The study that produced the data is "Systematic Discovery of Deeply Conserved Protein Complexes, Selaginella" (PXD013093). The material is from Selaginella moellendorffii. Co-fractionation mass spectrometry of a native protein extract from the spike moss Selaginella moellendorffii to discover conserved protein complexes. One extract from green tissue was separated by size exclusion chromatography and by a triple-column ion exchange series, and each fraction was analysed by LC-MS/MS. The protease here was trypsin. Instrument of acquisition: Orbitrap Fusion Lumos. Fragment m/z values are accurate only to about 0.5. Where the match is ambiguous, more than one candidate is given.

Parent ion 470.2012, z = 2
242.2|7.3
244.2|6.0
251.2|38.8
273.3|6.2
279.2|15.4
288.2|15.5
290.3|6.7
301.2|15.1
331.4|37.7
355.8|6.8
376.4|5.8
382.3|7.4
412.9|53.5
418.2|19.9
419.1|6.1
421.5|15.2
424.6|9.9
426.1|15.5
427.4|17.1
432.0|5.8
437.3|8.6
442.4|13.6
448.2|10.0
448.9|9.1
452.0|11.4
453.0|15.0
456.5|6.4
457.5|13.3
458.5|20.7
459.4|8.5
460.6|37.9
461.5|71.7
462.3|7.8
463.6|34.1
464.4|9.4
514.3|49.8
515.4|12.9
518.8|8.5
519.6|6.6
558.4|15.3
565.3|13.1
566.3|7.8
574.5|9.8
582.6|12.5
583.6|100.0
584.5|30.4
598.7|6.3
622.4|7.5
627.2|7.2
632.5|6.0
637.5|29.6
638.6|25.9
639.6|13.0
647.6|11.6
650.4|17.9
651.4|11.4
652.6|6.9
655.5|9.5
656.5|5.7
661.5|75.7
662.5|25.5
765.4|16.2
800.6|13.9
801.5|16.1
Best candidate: DYFSHDR
Confidence in the match: high, 99%
Precursor error: -0.4 ppm; Measured neutral mass: 938.388 Da; Stretches of unproven order: none
Peak assignments:
242.2|7.3 unassigned
244.2|6.0 unassigned
251.2|38.8 a2
273.3|6.2 y2-NH3
279.2|15.4 b2
288.2|15.5 unassigned
290.3|6.7 y2
301.2|15.1 unassigned
331.4|37.7 y5²⁺
355.8|6.8 unassigned
376.4|5.8 unassigned
382.3|7.4 unassigned
412.9|53.5 y6²⁺
418.2|19.9 unassigned
419.1|6.1 unassigned
421.5|15.2 unassigned
424.6|9.9 unassigned
426.1|15.5 unassigned
427.4|17.1 y3
432.0|5.8 unassigned
437.3|8.6 unassigned
442.4|13.6 unassigned
448.2|10.0 unassigned
448.9|9.1 unassigned
452.0|11.4 unassigned
453.0|15.0 unassigned
456.5|6.4 unassigned
457.5|13.3 unassigned
458.5|20.7 unassigned
459.4|8.5 unassigned
460.6|37.9 unassigned
461.5|71.7 precursor-H2O²⁺
462.3|7.8 unassigned
463.6|34.1 unassigned
464.4|9.4 unassigned
514.3|49.8 y4
515.4|12.9 y4+i
518.8|8.5 unassigned
519.6|6.6 unassigned
558.4|15.3 unassigned
565.3|13.1 unassigned
566.3|7.8 unassigned
574.5|9.8 unassigned
582.6|12.5 unassigned
583.6|100.0 unassigned
584.5|30.4 unassigned
598.7|6.3 unassigned
622.4|7.5 a5
627.2|7.2 unassigned
632.5|6.0 b5-H2O
637.5|29.6 unassigned
638.6|25.9 unassigned
639.6|13.0 unassigned
647.6|11.6 unassigned
650.4|17.9 b5
651.4|11.4 unassigned
652.6|6.9 unassigned
655.5|9.5 unassigned
656.5|5.7 unassigned
661.5|75.7 y5
662.5|25.5 y5+i
765.4|16.2 b6
800.6|13.9 unassigned
801.5|16.1 unassigned